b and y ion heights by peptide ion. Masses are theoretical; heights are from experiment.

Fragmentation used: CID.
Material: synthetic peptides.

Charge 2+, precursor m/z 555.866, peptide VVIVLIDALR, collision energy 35
(587.351; 999) <y5>
(912.588; 976) <y8>
(700.435; 839) <y6>
(524.381; 753) <b5>
(799.504; 658) <y7>
(474.267; 604) <y4>
(411.297; 461) <b4>
(456.797; 411) <y8++>
(637.465; 377) <b6>
(312.228; 365) <b3>
(199.144; 288) <b2>
(936.613; 183) <b9>
(288.203; 181) <y2>
(823.529; 171) <b8>
(359.240; 170) <y3>
(752.492; 119) <b7>
(175.119; 70) <y1>
(506.332; 14) <y9++>
(1011.656; 8) <y9>
(400.255; 5) <y7++>
(350.721; 3) <y6++>
(294.179; 3) <y5++>

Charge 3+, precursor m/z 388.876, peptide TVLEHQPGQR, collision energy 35
(482.752; 999) <y8++>
(201.123; 539) <b2>
(457.252; 125) <y4>
(532.286; 62) <y9++>
(354.687; 37) <b6++>
(229.130; 33) <y4++>
(314.207; 32) <b3>
(585.310; 21) <y5>
(580.309; 16) <b5>
(360.199; 13) <y3>
(708.367; 12) <b6>
(175.119; 11) <y1>
(722.369; 7) <y6>
(303.178; 4) <y2>
(443.250; 4) <b4>
(290.658; 3) <b5++>
(495.754; 2) <b9++>
(403.214; 1) <b7++>
(431.725; 1) <b8++>
(180.603; 1) <y3++>
(851.412; 1) <y7>

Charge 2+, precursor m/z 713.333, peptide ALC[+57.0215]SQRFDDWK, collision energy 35
(1093.473; 999) <b9>
(333.192; 392) <y2>
(978.446; 173) <b8>
(1279.552; 98) <b10>
(448.219; 80) <y3>
(621.272; 77) <y9++>
(1081.506; 32) <y8>
(1241.537; 24) <y9>
(677.814; 21) <y10++>
(863.419; 15) <b7>
(866.416; 14) <y6>
(640.280; 11) <b10++>
(345.159; 9) <b3>
(563.246; 9) <y4>
(994.474; 9) <y7>
(541.257; 6) <y8++>
(547.240; 5) <b9++>
(560.250; 4) <b5>
(716.351; 2) <b6>
(432.191; 1) <b4>
(432.213; 1) <b7++>
(355.661; 1) <y5++>

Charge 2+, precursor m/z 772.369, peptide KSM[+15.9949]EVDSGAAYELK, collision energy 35
(838.430; 999) <y8>
(953.457; 767) <y9>
(706.308; 717) <b6>
(1284.541; 593) <b12>
(1415.636; 485) <y13>
(1052.526; 417) <y10>
(708.322; 342) <y13++>
(1397.625; 284) <b13>
(992.435; 269) <b10>
(260.197; 262) <y2>
(642.774; 236) <b12++>
(751.398; 223) <y7>
(623.340; 220) <y5>
(552.303; 212) <y4>
(1181.568; 208) <y11>
(591.281; 199) <b5>
(591.288; 199) <y11++>
(694.377; 188) <y6>
(921.398; 186) <b9>
(1155.499; 164) <b11>
(699.316; 122) <b13++>
(492.212; 118) <b4>
(1328.604; 104) <y12>
(389.239; 102) <y3>
(664.806; 81) <y12++>
(578.253; 75) <b11++>
(793.340; 71) <b7>
(376.203; 56) <y7++>
(496.721; 53) <b10++>
(363.170; 45) <b3>
(850.361; 40) <b8>
(461.203; 34) <b9++>
(477.232; 23) <y9++>
(419.719; 12) <y8++>
(397.173; 7) <b7++>
(216.134; 5) <b2>

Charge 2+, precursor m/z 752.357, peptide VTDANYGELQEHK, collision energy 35
(840.421; 999) <y7>
(652.299; 584) <y11++>
(1003.484; 519) <y8>
(594.786; 423) <y10++>
(702.823; 355) <y12++>
(1117.527; 335) <y9>
(654.357; 301) <y5>
(664.294; 230) <b6>
(1303.591; 140) <y11>
(541.273; 130) <y4>
(783.400; 113) <y6>
(501.230; 107) <b5>
(1357.602; 90) <b12>
(1188.564; 81) <y10>
(284.172; 81) <y2>
(413.214; 75) <y3>
(559.267; 66) <y9++>
(387.187; 61) <b4>
(316.150; 59) <b3>
(963.442; 55) <b9>
(1220.543; 48) <b11>
(850.358; 44) <b8>
(502.246; 44) <y8++>
(1091.500; 42) <b10>
(721.315; 36) <b7>
(420.714; 14) <y7++>
(679.305; 11) <b12++>
(1404.639; 7) <y12>
(392.203; 2) <y6++>

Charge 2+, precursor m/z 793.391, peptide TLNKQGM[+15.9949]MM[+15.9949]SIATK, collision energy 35
(686.325; 999) <y12++>
(1001.446; 615) <y9>
(1129.505; 606) <y10>
(629.304; 523) <y11++>
(585.336; 438) <b5>
(1267.584; 279) <b11>
(319.198; 262) <y3>
(1338.621; 233) <b12>
(519.314; 229) <y5>
(720.338; 225) <b13++>
(457.277; 178) <b4>
(432.282; 140) <y4>
(248.160; 130) <y2>
(1067.468; 122) <b9>
(577.754; 115) <b10++>
(1154.500; 103) <b10>
(1439.669; 90) <b13>
(1257.600; 84) <y11>
(669.814; 83) <b12++>
(329.182; 75) <b3>
(565.256; 68) <y10++>
(944.425; 61) <y8>
(642.357; 60) <b6>
(666.349; 56) <y6>
(634.296; 55) <b11++>
(1371.643; 54) <y12>
(534.238; 51) <b9++>
(472.716; 40) <y8++>
(501.227; 37) <y9++>
(797.390; 30) <y7>
(920.433; 23) <b8>
(399.198; 18) <y7++>
(395.200; 10) <b7++>

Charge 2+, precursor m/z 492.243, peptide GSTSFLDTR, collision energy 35
(651.346; 999) <y5>
(504.278; 834) <y4>
(738.378; 743) <y6>
(480.209; 657) <b5>
(276.167; 588) <y2>
(420.217; 550) <y7++>
(391.194; 452) <y3>
(593.293; 228) <b6>
(333.140; 213) <b4>
(708.320; 203) <b7>
(246.108; 139) <b3>
(839.426; 138) <y7>
(463.733; 133) <y8++>
(175.119; 124) <y1>
(809.368; 73) <b8>
(326.177; 32) <y5++>
(145.061; 17) <b2>
(926.458; 3) <y8>

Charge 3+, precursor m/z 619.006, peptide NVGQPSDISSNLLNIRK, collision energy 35
(821.450; 999) <y15++>
(728.910; 497) <y13++>
(792.939; 120) <y14++>
(214.119; 107) <b2>
(399.199; 69) <b4>
(271.140; 21) <b3>
(579.354; 10) <y10++>
(680.383; 7) <y12++>
(870.984; 6) <y16++>
(636.867; 4) <y11++>
(530.341; 3) <y4>
(698.310; 3) <b7>
(583.283; 3) <b6>
(854.952; 3) <b16++>
(522.812; 2) <y9++>
(496.251; 2) <b5>
(811.394; 2) <b8>
(479.296; 1) <y8++>
(1044.616; 1) <y9>
(643.425; 1) <y5>
(1157.700; 1) <y10>
(303.214; 1) <y2>
(416.298; 1) <y3>
(1099.501; 1) <b11>
(957.584; 1) <y8>
(322.216; 1) <y5++>
(435.780; 1) <y7++>
(898.427; 1) <b9>
(1272.727; 1) <y11>
(985.458; 1) <b10>
(1212.585; 1) <b12>
(1439.713; 1) <b14>
(1456.812; 1) <y13>
(1325.670; 1) <b13>

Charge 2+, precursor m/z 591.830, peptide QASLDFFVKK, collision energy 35
(668.413; 999) <y5>
(983.556; 461) <y8>
(783.440; 280) <y6>
(527.800; 274) <y9++>
(515.246; 246) <b5>
(521.345; 234) <y4>
(492.282; 193) <y8++>
(1036.546; 185) <b9>
(896.524; 170) <y7>
(518.777; 132) <b9++>
(275.208; 118) <y2>
(1054.593; 117) <y9>
(374.276; 106) <y3>
(200.103; 92) <b2>
(448.766; 83) <y7++>
(908.451; 77) <b8>
(809.383; 76) <b7>
(400.219; 74) <b4>
(287.135; 60) <b3>
(392.224; 44) <y6++>
(662.314; 43) <b6>

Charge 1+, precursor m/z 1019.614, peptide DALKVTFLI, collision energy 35
(888.519; 999) <b8>
(775.435; 431) <b7>
(527.319; 254) <b5>
(628.366; 134) <b6>
(720.465; 75) <y6>
(428.250; 74) <b4>
(904.587; 57) <y8>
(833.549; 45) <y7>
(300.155; 24) <b3>
(592.370; 6) <y5>
(493.302; 6) <y4>

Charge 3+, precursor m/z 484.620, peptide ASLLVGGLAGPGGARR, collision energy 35
(534.307; 999) <y12++>
(590.849; 532) <y13++>
(647.391; 499) <y14++>
(456.262; 422) <y10++>
(385.245; 263) <b4>
(335.691; 249) <y7++>
(371.209; 109) <y8++>
(272.160; 84) <b3>
(541.334; 61) <b6>
(782.477; 60) <b9>
(427.751; 59) <y9++>
(307.180; 55) <y6++>
(690.907; 51) <y15++>
(175.119; 28) <y1>
(670.374; 27) <y7>
(613.353; 26) <y6>
(159.076; 22) <b2>
(711.440; 16) <b8>
(598.356; 10) <b7>
(459.279; 9) <y4>
(484.773; 8) <y11++>
(839.499; 7) <b10>
(741.411; 7) <y8>
(230.143; 4) <y4++>
(516.300; 4) <y5>
(402.257; 3) <y3>
(639.370; 2) <b15++>
(331.220; 2) <y2>
(993.573; 1) <b12>
(166.114; 1) <y2++>
(968.538; 1) <y11>
(911.517; 1) <y10>
(854.495; 1) <y9>
(936.551; 1) <b11>

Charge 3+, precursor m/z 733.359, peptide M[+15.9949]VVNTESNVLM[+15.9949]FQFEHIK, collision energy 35
(976.483; 999) <y16++>
(926.949; 561) <y15++>
(869.927; 160) <y14++>
(346.180; 124) <b3>
(1026.017; 79) <y17++>
(1026.482; 79) <b17++>
(673.367; 71) <y5>
(247.111; 54) <b2>
(690.313; 42) <b6>
(948.494; 34) <y7>
(460.222; 34) <b4>
(801.425; 31) <y6>
(1095.529; 29) <y8>
(990.456; 27) <b9>
(1208.613; 26) <y9>
(654.344; 24) <y10++>
(561.270; 21) <b5>
(397.256; 19) <y3>
(548.268; 11) <y8++>
(891.388; 11) <b8>
(1307.682; 10) <y10>
(260.197; 8) <y2>
(474.751; 5) <y7++>
(1852.890; 3) <y15>
(401.216; 3) <y6++>
(1250.576; 2) <b11>
(1103.540; 1) <b10>